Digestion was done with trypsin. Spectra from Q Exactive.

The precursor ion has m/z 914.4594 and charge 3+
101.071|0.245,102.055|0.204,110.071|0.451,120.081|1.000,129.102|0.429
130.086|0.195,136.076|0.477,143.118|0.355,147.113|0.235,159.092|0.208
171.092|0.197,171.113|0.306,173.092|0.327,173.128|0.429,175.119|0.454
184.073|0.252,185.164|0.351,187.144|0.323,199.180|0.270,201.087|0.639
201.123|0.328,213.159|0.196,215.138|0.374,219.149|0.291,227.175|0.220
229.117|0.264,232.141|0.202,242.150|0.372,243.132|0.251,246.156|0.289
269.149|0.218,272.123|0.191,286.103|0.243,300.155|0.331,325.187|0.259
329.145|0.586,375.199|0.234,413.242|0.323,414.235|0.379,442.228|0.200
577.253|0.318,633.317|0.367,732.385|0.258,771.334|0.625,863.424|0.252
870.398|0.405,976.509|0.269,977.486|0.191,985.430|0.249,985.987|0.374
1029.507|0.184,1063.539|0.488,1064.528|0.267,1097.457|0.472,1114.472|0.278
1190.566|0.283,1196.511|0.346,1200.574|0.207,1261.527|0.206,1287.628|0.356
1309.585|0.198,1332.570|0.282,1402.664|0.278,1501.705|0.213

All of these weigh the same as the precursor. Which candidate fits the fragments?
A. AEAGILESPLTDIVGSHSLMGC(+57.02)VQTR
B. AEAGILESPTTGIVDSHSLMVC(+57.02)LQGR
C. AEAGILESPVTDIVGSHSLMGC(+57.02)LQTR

Answer: B

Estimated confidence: confident
Peak assignments:
101.071: imm Q
102.055: imm E
110.071: imm H
173.092: a2
175.119: y1
201.087: b2
232.141: y2
242.150: int. AGI
272.123: b3
300.155: int. PTT
329.145: b4
413.242: int. GILE
414.235: a5
442.228: b5
633.317: y5
732.385: y6
863.424: y7
976.509: y8
977.486: y18-NH3^2+
985.987: y18^2+
1029.507: y19^2+
1063.539: y9
1287.628: y11
1402.664: y12
1501.705: y13